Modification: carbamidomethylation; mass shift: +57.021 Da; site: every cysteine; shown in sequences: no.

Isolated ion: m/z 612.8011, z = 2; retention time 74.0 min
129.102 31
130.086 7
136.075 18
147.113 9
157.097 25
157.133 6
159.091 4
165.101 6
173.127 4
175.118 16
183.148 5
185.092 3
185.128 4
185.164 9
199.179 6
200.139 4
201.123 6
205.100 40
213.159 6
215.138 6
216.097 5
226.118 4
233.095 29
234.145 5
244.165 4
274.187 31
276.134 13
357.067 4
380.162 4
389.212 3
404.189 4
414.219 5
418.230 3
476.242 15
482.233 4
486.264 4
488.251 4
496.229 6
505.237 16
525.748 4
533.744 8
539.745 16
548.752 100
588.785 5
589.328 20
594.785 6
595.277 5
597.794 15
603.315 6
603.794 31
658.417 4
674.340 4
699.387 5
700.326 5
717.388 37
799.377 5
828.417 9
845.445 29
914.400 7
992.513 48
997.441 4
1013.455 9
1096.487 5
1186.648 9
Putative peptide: TMFQQLSDVR, very high
Precursor error: -7.5 ppm | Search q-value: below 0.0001 | Protein match: DNA polymerase alpha subunit B (Pola2, G3IIW2) | Location: 208-217 | Protein's organism: Cricetulus griseus
Fragment matches: y1 = 175.118, y2 = 274.187, y3 = 389.212, y4 = 476.242, y5 = 589.328, y6 = 717.388, y7 = 845.445, y8 = 992.513, b2 = 233.095, b3 = 380.162, y7-NH3 = 828.417, y7-H2O++ = 414.219, y8-NH3++ = 488.251, a2 = 205.100, p-H2O++ = 603.794, int(LS-CO) = 173.127, int(LS) = 201.123, int(FQ) = 276.134, int(FQQ) = 404.189

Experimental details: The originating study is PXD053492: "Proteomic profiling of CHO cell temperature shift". organism=Cricetulus griseus. Experimental condition: strain: CHO-K1 (monoclonal antibody producing); material: cells; medium: SFM-II; treatment: temperature shift to 31 °C. Digestion was done with trypsin. Spectra were recorded on Orbitrap Eclipse using HCD fragmentation.